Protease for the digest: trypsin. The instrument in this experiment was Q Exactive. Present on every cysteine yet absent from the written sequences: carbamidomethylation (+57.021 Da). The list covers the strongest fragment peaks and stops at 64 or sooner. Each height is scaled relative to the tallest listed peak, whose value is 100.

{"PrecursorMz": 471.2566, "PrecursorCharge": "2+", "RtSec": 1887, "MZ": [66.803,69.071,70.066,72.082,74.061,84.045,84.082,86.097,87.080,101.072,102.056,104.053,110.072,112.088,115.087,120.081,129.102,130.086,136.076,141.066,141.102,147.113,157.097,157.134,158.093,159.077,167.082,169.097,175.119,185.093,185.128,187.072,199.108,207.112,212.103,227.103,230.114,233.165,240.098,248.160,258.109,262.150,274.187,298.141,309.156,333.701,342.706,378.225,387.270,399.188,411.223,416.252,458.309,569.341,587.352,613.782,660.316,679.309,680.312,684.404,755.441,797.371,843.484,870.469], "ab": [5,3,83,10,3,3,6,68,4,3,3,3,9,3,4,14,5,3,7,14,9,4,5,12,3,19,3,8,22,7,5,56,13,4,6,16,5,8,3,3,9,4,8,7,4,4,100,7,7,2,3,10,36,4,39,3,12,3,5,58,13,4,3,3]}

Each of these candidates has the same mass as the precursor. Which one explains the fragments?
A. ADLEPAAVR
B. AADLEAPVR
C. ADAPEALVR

Answer C: ADAPEALVR. Count the b and y ions that match: 6 for A, 6 for B and 12 for C.

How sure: 0.99
Identified fragments: y6++ (342.706); immonium P (70.066); immonium L/I (86.097); y6 (684.404); b2 (187.072); y5 (587.352); y4 (458.309); y1 (175.119); a2 (159.077); int. PE (227.103); y7 (755.441); int. PE-CO (199.108); int. AL-CO (157.134); immonium V (72.082); int. AP-CO (141.102); b3 (258.109); int. AP (169.097); y2 (274.187); int. APE (298.141); y7++ (378.225); y3 (387.270); int. AL (185.128); a3 (230.114); y5-H2O (569.341); y6-H2O++ (333.701); b3-H2O (240.098); immonium R-NH3 (112.088); int. PEAL (411.223); immonium E (102.056); y8 (870.469); y1-NH3 (158.093); immonium E-H2O (84.045)